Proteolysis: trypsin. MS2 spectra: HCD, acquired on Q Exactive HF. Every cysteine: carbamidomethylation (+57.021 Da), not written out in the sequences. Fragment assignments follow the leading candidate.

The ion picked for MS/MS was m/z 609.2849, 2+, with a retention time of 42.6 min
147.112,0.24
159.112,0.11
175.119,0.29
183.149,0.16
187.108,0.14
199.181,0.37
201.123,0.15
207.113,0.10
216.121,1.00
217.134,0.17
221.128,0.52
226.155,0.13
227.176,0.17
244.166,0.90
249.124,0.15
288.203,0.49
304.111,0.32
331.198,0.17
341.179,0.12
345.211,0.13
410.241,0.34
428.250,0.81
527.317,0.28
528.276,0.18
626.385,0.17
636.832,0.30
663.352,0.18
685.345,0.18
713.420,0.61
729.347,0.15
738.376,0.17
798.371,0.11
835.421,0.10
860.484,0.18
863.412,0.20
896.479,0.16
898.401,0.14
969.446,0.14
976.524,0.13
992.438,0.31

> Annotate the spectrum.
175.119 (y1); 288.203 (y2); 738.376 (y6); 898.401 (y7); 969.446 (y8); 249.124 (b2); 221.128 (a2)

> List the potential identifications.
TFACYTADIR
Certainty: 99%

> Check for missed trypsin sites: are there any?
It has none.

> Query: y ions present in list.
y1, y2, y6, y7 and y8.